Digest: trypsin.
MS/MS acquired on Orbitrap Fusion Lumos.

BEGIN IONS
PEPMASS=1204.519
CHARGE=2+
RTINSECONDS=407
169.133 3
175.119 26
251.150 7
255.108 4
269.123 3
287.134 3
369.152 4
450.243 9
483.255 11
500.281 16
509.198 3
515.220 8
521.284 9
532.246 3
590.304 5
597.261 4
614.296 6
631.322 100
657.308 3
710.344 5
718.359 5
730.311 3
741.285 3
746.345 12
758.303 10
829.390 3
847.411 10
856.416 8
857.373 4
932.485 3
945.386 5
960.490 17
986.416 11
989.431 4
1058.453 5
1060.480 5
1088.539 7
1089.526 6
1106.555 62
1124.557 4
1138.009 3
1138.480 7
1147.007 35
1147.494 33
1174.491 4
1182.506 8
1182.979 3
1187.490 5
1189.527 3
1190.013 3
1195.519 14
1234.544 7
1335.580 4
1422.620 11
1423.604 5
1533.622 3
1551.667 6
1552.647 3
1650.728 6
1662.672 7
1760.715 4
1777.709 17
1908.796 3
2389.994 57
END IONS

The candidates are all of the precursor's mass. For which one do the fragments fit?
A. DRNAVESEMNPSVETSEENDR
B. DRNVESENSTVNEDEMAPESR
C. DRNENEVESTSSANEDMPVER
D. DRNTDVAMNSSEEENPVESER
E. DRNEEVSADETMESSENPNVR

Pick C, DRNENEVESTSSANEDMPVER. How many b and y ions does each candidate match? 2 for A, 3 for B, 21 for C, 2 for D and 3 for E.

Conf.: 99%
Assigned peaks: 175.12 y(1), 255.11 b(2)-NH3, 287.13 y(2)-NH3, 369.15 b(3)-NH3, 483.26 y(4)-NH3, 500.28 y(4), 515.22 b(4), 614.30 y(5)-NH3, 631.32 y(5), 730.31 a(6), 741.29 b(6)-NH3, 746.35 y(6), 758.30 b(6), 857.37 b(7), 986.42 b(8), 989.43 y(8), 1060.48 y(9), 1138.01 y(20)-H2O²⁺, 1138.48 y(20)-NH3²⁺, 1147.01 y(20)²⁺, 1147.49 y(10), 1174.49 b(10), 1195.52 precursor-H2O²⁺, 1234.54 y(11), 1335.58 y(12), 1422.62 y(13), 1533.62 b(14), 1551.67 y(14), 1650.73 y(15), 1662.67 b(15), 1777.71 b(16)